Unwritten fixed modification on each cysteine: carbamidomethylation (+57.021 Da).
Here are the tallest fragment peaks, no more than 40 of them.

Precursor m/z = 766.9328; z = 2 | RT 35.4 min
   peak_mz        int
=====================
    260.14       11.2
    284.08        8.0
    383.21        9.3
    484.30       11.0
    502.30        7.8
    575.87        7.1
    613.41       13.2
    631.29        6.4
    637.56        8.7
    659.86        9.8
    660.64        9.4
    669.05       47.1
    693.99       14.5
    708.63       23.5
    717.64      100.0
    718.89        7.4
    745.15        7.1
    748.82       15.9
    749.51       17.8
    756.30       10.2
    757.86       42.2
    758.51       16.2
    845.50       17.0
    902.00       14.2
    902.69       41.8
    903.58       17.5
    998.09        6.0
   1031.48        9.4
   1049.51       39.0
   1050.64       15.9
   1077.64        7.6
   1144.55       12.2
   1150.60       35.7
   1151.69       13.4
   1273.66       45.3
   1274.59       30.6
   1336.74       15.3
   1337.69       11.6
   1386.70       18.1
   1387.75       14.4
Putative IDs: {"VPWTFGGGTKLEIK": 0.99}
Modifications: none | Monoisotopic mass: 1531.8399 Da | Stretches of unproven order: G7-K10
Identified fragments: 260.14 (y2+), 502.30 (y4+), 845.50 (y8+), 902.69 (y9+), 1049.51 (y10+), 1150.60 (y11+), 575.87 (y11++), 1336.74 (y12+), 669.05 (y12++), 717.64 (y13++), 383.21 (b3+), 631.29 (b5+), 1031.48 (b10+), 1144.55 (b11+), 1273.66 (b12+), 637.56 (b12++), 1386.70 (b13+), 693.99 (b13++), 659.86 (y12-H2O++), 484.30 (b4+ or y4-H2O+), 613.41 (y5-NH3+ or b5-H2O+), 757.86 (precursor-H2O++), 903.58 (y9+ M+1), 1050.64 (y10+ M+1), 1151.69 (y11+ M+1), 1274.59 (b12+ M+1), 1337.69 (y12+ M+1), 1387.75 (b13+ M+1)

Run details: Proteolysis was carried out with trypsin. Mass spectrometer used: LTQ Orbitrap. Fragment m/z values are accurate only to about 0.5.